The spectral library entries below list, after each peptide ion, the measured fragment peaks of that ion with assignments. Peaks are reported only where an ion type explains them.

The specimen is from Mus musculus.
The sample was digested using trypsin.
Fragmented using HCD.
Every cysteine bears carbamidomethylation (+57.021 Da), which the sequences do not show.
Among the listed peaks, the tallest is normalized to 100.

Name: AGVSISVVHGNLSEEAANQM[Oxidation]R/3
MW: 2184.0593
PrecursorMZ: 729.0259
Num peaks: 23
101.071 9 a2
102.055 7 immonium E
110.071 100 immonium H
129.066 8 b2
175.119 9 y1
228.134 14 b3
297.156 12 b4-H2O
315.167 10 b4
322.151 21 y2
571.294 8 y5-CH4SO
635.293 10 y5
642.332 10 y6-CH4SO
704.832 7 y13-CH4SO++
706.331 11 y6
736.832 10 y13++
835.375 8 y7
879.418 10 y16++
935.959 6 y17++
947.476 7 y18-CH4SO++
979.474 11 y18++
1051.448 8 y9
1271.596 10 y12-CH4SO
1335.595 8 y12
Confidence in the match: high

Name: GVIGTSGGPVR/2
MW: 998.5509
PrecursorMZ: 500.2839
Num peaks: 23
127.087 2 internal-GP-CO
129.102 42 a2
143.118 4 internal-IG-CO
155.082 3 internal-GP
157.097 17 b2
159.077 2 internal-GT
171.113 9 internal-IG
175.119 9 y1
270.182 4 b3
272.161 3 internal-IGT
311.172 2 internal-GGPV
327.203 2 b4
328.180 6 y7-H2O++
354.214 3 y3-NH3
356.691 13 y8-H2O++
413.233 10 y9-H2O++
428.264 4 y4
485.284 18 y5
572.316 30 y6
673.364 23 y7
712.375 17 y8-H2O
730.385 100 y8
843.470 27 y9
Confidence in the match: high

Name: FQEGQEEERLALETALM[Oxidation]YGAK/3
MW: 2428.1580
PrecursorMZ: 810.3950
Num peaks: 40
101.071 4 immonium Q
102.055 3 immonium E
120.081 100 immonium F
129.102 8 y1-H2O
130.086 3 y1-NH3
136.076 3 immonium Y
147.113 8 y1
218.150 3 y2
248.139 3 a2
258.108 3 internal-QE
259.108 14 b2-NH3
275.171 8 y3
276.134 31 b2
405.177 6 b3
438.235 10 y4
521.272 4 y5-CH4SO
585.270 5 y5
698.358 3 y6
705.392 3 y7-CH4SO
769.394 3 y7
791.420 3 y14++
791.922 3 y14++ 13C
806.441 4 y8-CH4SO
855.940 2 y15++
856.445 3 y15++ 13C
870.440 6 y8
888.458 3 y16-CH4SO++
920.463 4 y16++
920.962 7 y16++ 13C
935.481 3 y9-CH4SO
981.002 9 y18-CH4SO++
981.504 14 y18-CH4SO++ 13C
999.481 5 y9
1013.001 11 y18++
1013.503 20 y18++ 13C
1045.523 17 y19-CH4SO++
1046.025 28 y19-CH4SO++ 13C
1077.523 16 y19++
1078.024 33 y19++ 13C
1112.564 3 y10
Confidence in the match: high